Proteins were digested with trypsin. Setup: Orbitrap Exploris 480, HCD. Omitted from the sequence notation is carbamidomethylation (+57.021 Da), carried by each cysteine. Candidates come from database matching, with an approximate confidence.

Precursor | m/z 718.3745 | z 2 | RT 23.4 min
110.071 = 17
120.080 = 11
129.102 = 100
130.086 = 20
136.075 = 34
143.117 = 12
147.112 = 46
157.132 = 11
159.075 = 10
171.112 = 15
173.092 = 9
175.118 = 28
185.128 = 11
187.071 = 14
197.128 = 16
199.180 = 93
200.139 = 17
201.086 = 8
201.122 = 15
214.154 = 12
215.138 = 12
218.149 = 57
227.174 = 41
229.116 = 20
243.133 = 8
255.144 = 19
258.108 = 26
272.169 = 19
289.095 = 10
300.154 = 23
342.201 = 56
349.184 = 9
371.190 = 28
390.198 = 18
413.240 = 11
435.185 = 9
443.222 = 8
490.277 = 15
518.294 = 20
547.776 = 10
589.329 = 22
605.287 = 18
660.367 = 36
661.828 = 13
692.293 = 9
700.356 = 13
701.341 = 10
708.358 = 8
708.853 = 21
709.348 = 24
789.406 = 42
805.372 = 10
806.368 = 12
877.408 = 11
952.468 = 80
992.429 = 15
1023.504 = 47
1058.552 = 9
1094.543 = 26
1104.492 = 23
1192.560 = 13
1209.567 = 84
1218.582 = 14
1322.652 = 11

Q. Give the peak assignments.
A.
129.102	y1-H2O
130.086	y1-NH3
136.075	immonium Y
147.112	y1
159.075	int. DA-CO
173.092	int. EA-CO
187.071	int. DA
199.180	a2
200.139	y2-H2O
201.086	int. EA
201.122	y2-NH3
218.149	y2
227.174	b2
229.116	int. LD
258.108	int. DAA
300.154	int. LDA
342.201	b3
371.190	int. LDAA
390.198	y4
413.240	b4
435.185	int. AAYE
518.294	y5
547.776	y11(2+)
589.329	y6
605.287	y12(2+)
660.367	y7
661.828	y13(2+)
789.406	y8
952.468	y9
1023.504	y10
1094.543	y11
1209.567	y12
1218.582	b12
1322.652	y13

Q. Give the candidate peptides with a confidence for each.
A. ILDAAYEAAKGDAK
Posterior probability: 0.99
Next best: none close

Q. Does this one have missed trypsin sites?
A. Count: 1. Location: after K10.

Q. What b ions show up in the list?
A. b2, b3, b4 and b12.

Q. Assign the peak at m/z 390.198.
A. m/z 390.198 = y4; the last 4 residues (GDAK), charge 1+.